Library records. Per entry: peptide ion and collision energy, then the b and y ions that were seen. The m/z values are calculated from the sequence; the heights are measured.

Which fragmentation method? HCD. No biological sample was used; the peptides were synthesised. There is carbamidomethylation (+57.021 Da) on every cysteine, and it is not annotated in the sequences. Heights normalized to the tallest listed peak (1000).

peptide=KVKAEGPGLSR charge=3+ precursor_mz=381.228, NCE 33
MZ 175.119 INT 120 (y1)
MZ 228.171 INT 80 (b2)
MZ 262.151 INT 190 (y2)
MZ 265.158 INT 350 (y5++)
MZ 293.669 INT 10 (y6++)
MZ 375.235 INT 170 (y3)
MZ 427.303 INT 10 (b4)
MZ 432.257 INT 1000 (y4)
MZ 457.756 INT 130 (y9++)
MZ 507.291 INT 40 (y10++)
MZ 529.309 INT 280 (y5)
MZ 586.331 INT 270 (y6)
MZ 613.367 INT 50 (b6)
MZ 715.373 INT 100 (y7)
MZ 786.410 INT 240 (y8)

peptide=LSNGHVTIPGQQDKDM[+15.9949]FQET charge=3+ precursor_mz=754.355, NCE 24
MZ 120.066 INT 240 (y1)
MZ 201.123 INT 40 (b2)
MZ 249.108 INT 150 (y2)
MZ 372.188 INT 70 (b4)
MZ 377.167 INT 40 (y3)
MZ 460.253 INT 30 (b9++)
MZ 509.247 INT 90 (b5)
MZ 524.235 INT 30 (y4)
MZ 552.793 INT 70 (b11++)
MZ 608.315 INT 180 (b6)
MZ 709.363 INT 250 (b7)
MZ 720.309 INT 220 (y12++)
MZ 795.897 INT 80 (b15++)
MZ 822.447 INT 1000 (b8)
MZ 869.415 INT 430 (b16++)
MZ 914.392 INT 40 (y7)
MZ 942.949 INT 290 (b17++)
MZ 976.521 INT 100 (b10)
MZ 1006.978 INT 390 (b18++)
MZ 1029.419 INT 70 (y8)
MZ 1071.500 INT 170 (b19++)
MZ 1104.580 INT 80 (b11)
MZ 1157.478 INT 30 (y9)

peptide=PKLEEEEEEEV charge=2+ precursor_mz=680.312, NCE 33
MZ 118.086 INT 915 (y1)
MZ 226.155 INT 575 (b2)
MZ 247.129 INT 234 (y2)
MZ 468.282 INT 298 (b4)
MZ 557.251 INT 277 (b9++)
MZ 597.324 INT 298 (b5)
MZ 621.772 INT 319 (b10++)
MZ 726.367 INT 404 (b6)
MZ 855.409 INT 660 (b7)
MZ 984.452 INT 958 (b8)
MZ 1113.495 INT 1000 (b9)
MZ 1242.537 INT 404 (b10)

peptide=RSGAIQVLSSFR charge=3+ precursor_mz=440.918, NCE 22
MZ 175.119 INT 20 (y1)
MZ 243.145 INT 70 (b5++)
MZ 248.629 INT 10 (y4++)
MZ 305.171 INT 110 (y5++)
MZ 307.174 INT 370 (b6++)
MZ 322.187 INT 20 (y2)
MZ 354.706 INT 30 (y6++)
MZ 356.709 INT 260 (b7++)
MZ 372.199 INT 350 (b4)
MZ 409.219 INT 170 (y3)
MZ 413.251 INT 50 (b8++)
MZ 418.735 INT 30 (y7++)
MZ 456.767 INT 30 (b9++)
MZ 485.283 INT 510 (b5)
MZ 496.251 INT 1000 (y4)
MZ 609.336 INT 760 (y5)
MZ 613.342 INT 680 (b6)
MZ 708.404 INT 460 (y6)
MZ 712.410 INT 500 (b7)
MZ 825.494 INT 10 (b8)
MZ 836.462 INT 30 (y7)

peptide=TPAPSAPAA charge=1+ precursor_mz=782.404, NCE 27
MZ 199.108 INT 60 (b2)
MZ 258.145 INT 490 (y3)
MZ 270.145 INT 120 (b3)
MZ 329.182 INT 120 (y4)
MZ 367.198 INT 60 (b4)
MZ 416.214 INT 10 (y5)
MZ 454.230 INT 110 (b5)
MZ 513.267 INT 970 (y6)
MZ 525.267 INT 1000 (b6)
MZ 584.304 INT 220 (y7)
MZ 622.320 INT 30 (b7)
MZ 681.357 INT 80 (y8)
MZ 693.357 INT 120 (b8)

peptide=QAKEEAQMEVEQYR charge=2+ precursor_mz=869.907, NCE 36
MZ 175.119 INT 420 (y1)
MZ 200.103 INT 240 (b2)
MZ 338.182 INT 70 (y2)
MZ 457.241 INT 80 (b4)
MZ 466.241 INT 310 (y3)
MZ 586.283 INT 120 (b5)
MZ 595.283 INT 320 (y4)
MZ 694.352 INT 430 (y5)
MZ 770.359 INT 230 (y12++)
MZ 823.394 INT 480 (y6)
MZ 954.435 INT 780 (y7)
MZ 1082.494 INT 730 (y8)
MZ 1153.531 INT 1000 (y9)
MZ 1282.573 INT 660 (y10)
MZ 1411.616 INT 490 (y11)

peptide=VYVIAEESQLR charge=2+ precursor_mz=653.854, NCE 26
MZ 175.119 INT 40 (y1)
MZ 263.139 INT 860 (b2)
MZ 288.203 INT 40 (y2)
MZ 362.207 INT 550 (b3)
MZ 416.262 INT 40 (y3)
MZ 473.254 INT 30 (y8++)
MZ 475.292 INT 70 (b4)
MZ 503.294 INT 130 (y4)
MZ 522.788 INT 50 (y9++)
MZ 546.329 INT 40 (b5)
MZ 604.320 INT 20 (y10++)
MZ 632.336 INT 180 (y5)
MZ 675.371 INT 20 (b6)
MZ 761.379 INT 420 (y6)
MZ 804.414 INT 10 (b7)
MZ 832.416 INT 1000 (y7)
MZ 945.500 INT 800 (y8)
MZ 1044.568 INT 510 (y9)
MZ 1207.632 INT 30 (y10)

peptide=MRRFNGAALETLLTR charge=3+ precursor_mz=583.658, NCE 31
MZ 175.119 INT 1000 (y1)
MZ 222.629 INT 160 (b3++)
MZ 276.167 INT 140 (y2)
MZ 353.184 INT 70 (b5++)
MZ 381.695 INT 140 (b6++)
MZ 389.251 INT 230 (y3)
MZ 417.214 INT 80 (b7++)
MZ 452.732 INT 110 (b8++)
MZ 494.295 INT 40 (y9++)
MZ 502.335 INT 240 (y4)
MZ 509.274 INT 190 (b9++)
MZ 573.795 INT 540 (b10++)
MZ 603.382 INT 770 (y5)
MZ 624.319 INT 370 (b11++)
MZ 680.861 INT 540 (b12++)
MZ 731.412 INT 90 (y13++)
MZ 732.425 INT 640 (y6)
MZ 737.403 INT 480 (b13++)
MZ 787.927 INT 250 (b14++)
MZ 845.509 INT 250 (y7)
MZ 916.546 INT 200 (y8)

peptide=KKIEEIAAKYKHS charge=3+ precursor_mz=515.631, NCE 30
MZ 106.050 INT 150 (y1)
MZ 129.102 INT 1000 (b2++)
MZ 243.109 INT 210 (y2)
MZ 367.203 INT 80 (y6++)
MZ 402.722 INT 100 (y7++)
MZ 534.267 INT 140 (y4)
MZ 587.845 INT 70 (b10++)
MZ 628.366 INT 80 (b5)
MZ 644.848 INT 320 (y11++)
MZ 651.893 INT 170 (b11++)
MZ 662.362 INT 80 (y5)
MZ 708.896 INT 420 (y12++)
MZ 733.399 INT 130 (y6)
MZ 741.451 INT 80 (b6)
MZ 804.436 INT 140 (y7)
MZ 883.525 INT 60 (b8)

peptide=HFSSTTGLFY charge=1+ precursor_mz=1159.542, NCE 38
MZ 182.081 INT 20 (y1)
MZ 285.135 INT 1000 (b2)
MZ 329.150 INT 70 (y2)
MZ 372.167 INT 120 (b3)
MZ 459.199 INT 60 (b4)
MZ 718.315 INT 70 (b7)
MZ 831.400 INT 30 (b8)

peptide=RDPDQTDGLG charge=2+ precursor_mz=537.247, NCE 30
MZ 189.123 INT 90 (y2)
MZ 246.145 INT 30 (y3)
MZ 272.135 INT 70 (b2)
MZ 306.640 INT 40 (b5++)
MZ 357.164 INT 50 (b6++)
MZ 369.188 INT 10 (b3)
MZ 414.678 INT 30 (b7++)
MZ 443.188 INT 130 (b8++)
MZ 484.215 INT 110 (b4)
MZ 499.731 INT 30 (b9++)
MZ 612.274 INT 210 (b5)
MZ 713.321 INT 70 (b6)
MZ 828.348 INT 160 (b7)
MZ 885.370 INT 1000 (b8)

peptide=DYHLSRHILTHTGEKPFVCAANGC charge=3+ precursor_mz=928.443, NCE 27
MZ 179.048 INT 894 (y1)
MZ 236.070 INT 680 (y2)
MZ 350.113 INT 453 (y3)
MZ 455.220 INT 213 (b7++)
MZ 492.187 INT 200 (y5)
MZ 568.304 INT 200 (b9++)
MZ 618.828 INT 267 (b10++)
MZ 652.218 INT 213 (y6)
MZ 687.357 INT 240 (b11++)
MZ 737.881 INT 413 (b12++)
MZ 774.340 INT 200 (y14++)
MZ 830.913 INT 427 (b14++)
MZ 894.961 INT 894 (b15++)
MZ 995.407 INT 213 (y9)
MZ 1017.021 INT 227 (b17++)
MZ 1022.517 INT 173 (b8)
MZ 1066.555 INT 1000 (b18++)
MZ 1135.601 INT 240 (b9)
MZ 1146.571 INT 293 (b19++)
MZ 1182.089 INT 573 (b20++)
MZ 1184.586 INT 187 (y21++)
MZ 1217.608 INT 880 (b21++)
MZ 1236.648 INT 253 (b10)
MZ 1274.629 INT 427 (b22++)
MZ 1303.140 INT 586 (b23++)
MZ 1309.566 INT 160 (y12)

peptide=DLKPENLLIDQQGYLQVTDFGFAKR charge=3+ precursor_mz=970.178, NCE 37
MZ 175.119 INT 410 (y1)
MZ 229.118 INT 90 (b2)
MZ 303.214 INT 70 (y2)
MZ 363.208 INT 70 (y6++)
MZ 374.251 INT 120 (y3)
MZ 405.721 INT 30 (b7++)
MZ 420.722 INT 10 (y7++)
MZ 462.263 INT 40 (b8++)
MZ 471.246 INT 50 (y8++)
MZ 520.780 INT 20 (y9++)
MZ 521.319 INT 80 (y4)
MZ 578.341 INT 270 (y5)
MZ 583.309 INT 30 (b5)
MZ 584.809 INT 20 (y10++)
MZ 641.351 INT 20 (y11++)
MZ 697.352 INT 90 (b6)
MZ 704.378 INT 10 (b12++)
MZ 725.409 INT 1000 (y6)
MZ 732.888 INT 50 (b13++)
MZ 810.436 INT 200 (b7)
MZ 840.436 INT 250 (y7)
MZ 923.520 INT 220 (b8)
MZ 941.484 INT 650 (y8)
MZ 1036.604 INT 100 (b9)
MZ 1040.552 INT 470 (y9)
MZ 1168.611 INT 360 (y10)
MZ 1279.689 INT 30 (b11)
MZ 1281.695 INT 280 (y11)
MZ 1407.748 INT 10 (b12)
MZ 1444.758 INT 70 (y12)
MZ 1464.769 INT 30 (b13)
MZ 1501.780 INT 190 (y13)
MZ 1627.833 INT 10 (b14)
MZ 1629.838 INT 40 (y14)
MZ 1757.897 INT 30 (y15)
MZ 1872.924 INT 40 (y16)
MZ 1986.008 INT 10 (y17)

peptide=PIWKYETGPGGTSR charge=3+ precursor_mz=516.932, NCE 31
MZ 175.119 INT 120 (y1)
MZ 211.144 INT 310 (b2)
MZ 262.151 INT 40 (y2)
MZ 287.651 INT 1000 (y6++)
MZ 316.162 INT 150 (y7++)
MZ 344.694 INT 10 (b5++)
MZ 363.199 INT 50 (y3)
MZ 397.223 INT 90 (b3)
MZ 409.216 INT 40 (b6++)
MZ 420.220 INT 210 (y4)
MZ 459.740 INT 10 (b7++)
MZ 477.242 INT 840 (y5)
MZ 488.250 INT 40 (b8++)
MZ 525.318 INT 40 (b4)
MZ 574.294 INT 700 (y6)
MZ 576.786 INT 370 (y11++)
MZ 631.316 INT 570 (y7)
MZ 669.826 INT 680 (y12++)
MZ 688.382 INT 40 (b5)
MZ 726.367 INT 200 (y13++)
MZ 732.363 INT 400 (y8)
MZ 817.424 INT 50 (b6)
MZ 861.406 INT 270 (y9)
MZ 918.472 INT 40 (b7)
MZ 975.493 INT 110 (b8)
MZ 1024.469 INT 650 (y10)
MZ 1152.564 INT 70 (y11)